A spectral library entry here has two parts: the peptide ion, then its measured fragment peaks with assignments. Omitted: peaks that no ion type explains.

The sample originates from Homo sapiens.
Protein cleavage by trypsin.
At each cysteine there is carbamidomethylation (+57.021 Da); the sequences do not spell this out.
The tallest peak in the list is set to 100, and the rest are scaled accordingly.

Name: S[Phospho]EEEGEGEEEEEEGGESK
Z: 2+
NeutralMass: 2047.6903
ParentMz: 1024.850
productMz: [297.049,426.094,457.154,606.275,700.245,735.310,741.198,876.836,927.271,975.860,976.372,993.401,1016.357,1122.443,1308.510,1314.370,1315.379,1494.567,1495.567]
i: [13,7,7,8,7,17,22,21,9,6,100,6,18,7,10,6,8,6,10]
label: ["b2","b3","b4-H3PO4","y6","b7-H3PO4","y7","b6","y16^2+","b8","p-H3PO4^2+","y9-NH3","y9","p-NH3^2+","y10","y12","b11","b11 iso1","y14","y14 iso1"]
Match probability: 0.99